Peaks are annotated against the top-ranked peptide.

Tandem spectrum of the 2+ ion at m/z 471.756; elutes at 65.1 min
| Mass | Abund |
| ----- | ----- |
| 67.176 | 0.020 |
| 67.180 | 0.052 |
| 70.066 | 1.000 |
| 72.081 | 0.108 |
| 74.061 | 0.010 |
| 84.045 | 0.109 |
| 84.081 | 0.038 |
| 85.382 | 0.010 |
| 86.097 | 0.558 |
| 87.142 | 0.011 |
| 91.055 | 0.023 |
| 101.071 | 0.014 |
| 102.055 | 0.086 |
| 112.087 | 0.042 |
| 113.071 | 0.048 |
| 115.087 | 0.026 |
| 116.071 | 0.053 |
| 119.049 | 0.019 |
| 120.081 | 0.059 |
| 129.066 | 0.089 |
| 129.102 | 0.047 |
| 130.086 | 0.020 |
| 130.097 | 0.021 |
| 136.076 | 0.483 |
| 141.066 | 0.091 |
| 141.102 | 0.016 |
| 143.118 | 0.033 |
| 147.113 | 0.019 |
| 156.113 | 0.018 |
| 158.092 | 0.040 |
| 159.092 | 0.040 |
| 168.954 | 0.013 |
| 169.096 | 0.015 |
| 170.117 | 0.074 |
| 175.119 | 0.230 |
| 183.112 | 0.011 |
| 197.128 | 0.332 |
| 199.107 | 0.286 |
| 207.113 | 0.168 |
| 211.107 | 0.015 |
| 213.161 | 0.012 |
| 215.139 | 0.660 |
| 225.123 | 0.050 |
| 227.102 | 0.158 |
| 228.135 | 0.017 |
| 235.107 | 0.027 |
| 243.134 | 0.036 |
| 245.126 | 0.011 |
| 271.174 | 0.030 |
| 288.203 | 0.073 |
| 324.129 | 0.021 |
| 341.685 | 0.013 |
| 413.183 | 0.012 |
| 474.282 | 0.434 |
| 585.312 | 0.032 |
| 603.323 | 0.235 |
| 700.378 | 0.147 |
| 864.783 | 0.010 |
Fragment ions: immonium P at 70.07, immonium E-H2O at 84.05, immonium L/I at 86.10, a1 at 102.06, immonium R-NH3 at 112.09, y1-NH3 at 158.09, immonium W at 159.09, y1 at 175.12, internal PE-CO at 199.11, a2 at 215.14, b2-H2O at 225.12, internal PE at 227.10, b2 at 243.13, y2-NH3 at 271.17, y2 at 288.20, y5-H2O(2+) at 341.69, internal PEW at 413.18, y3 at 474.28, y4-H2O at 585.31, y4 at 603.32, y5 at 700.38
Suggested sequence: ELPEWIR
Reliability: 99%
PTMs: none
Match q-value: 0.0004
Taxon: Priestia megaterium
Order not shown by the fragments: E1-L2

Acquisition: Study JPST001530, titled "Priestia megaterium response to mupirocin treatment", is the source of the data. Sample organism: Priestia megaterium NBRC 15308 = ATCC 14581. Conditions of this sample: strain: NBRC 15308 (ATCC 14581). Digestion: trypsin. Acquisition instrument: Q Exactive.